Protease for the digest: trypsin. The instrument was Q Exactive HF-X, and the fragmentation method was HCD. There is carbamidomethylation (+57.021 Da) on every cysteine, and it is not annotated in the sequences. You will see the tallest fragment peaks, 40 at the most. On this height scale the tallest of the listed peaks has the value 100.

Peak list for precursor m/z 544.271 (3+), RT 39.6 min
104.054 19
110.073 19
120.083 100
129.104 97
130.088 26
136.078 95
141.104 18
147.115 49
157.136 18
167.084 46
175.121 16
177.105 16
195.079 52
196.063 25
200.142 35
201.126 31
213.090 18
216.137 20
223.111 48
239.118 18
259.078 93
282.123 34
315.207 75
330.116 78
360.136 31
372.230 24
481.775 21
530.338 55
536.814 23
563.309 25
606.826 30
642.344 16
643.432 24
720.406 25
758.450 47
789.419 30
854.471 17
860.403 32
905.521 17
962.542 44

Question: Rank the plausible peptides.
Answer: EM[Oxidation]AASYGFDISKPAK [firm]

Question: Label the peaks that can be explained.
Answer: y1 (147.12), y3 (315.21), y5 (530.34), y7 (758.45), y8 (905.52), y9 (962.54), y9(2+) (481.78), y10(2+) (563.31), y11(2+) (606.83), y12(2+) (642.34), y1-H2O (129.10), y1-NH3 (130.09), y2-H2O (200.14), y2-NH3 (201.13), b2-CH4SO (213.09), b2-H2O (259.08), b3-H2O (330.12), internal-SK (216.14), immonium M (104.05), immonium F (120.08), immonium Y (136.08)

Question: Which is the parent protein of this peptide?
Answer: Formate acetyltransferase (pflB, A0AAW8RFT6, Carnobacterium divergens), residues 224 to 238.

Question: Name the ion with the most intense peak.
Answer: The ion observed at m/z 120.083 is immonium F. It represents the immonium ion of phenylalanine.

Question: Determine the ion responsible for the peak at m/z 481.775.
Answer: The annotation at m/z 481.775 is y9(2+), which stands for the last 9 residues (GFDISKPAK), charge 2+.

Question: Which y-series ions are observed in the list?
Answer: y1, y3, y5, y7, y8, y9, y10, y11 and y12.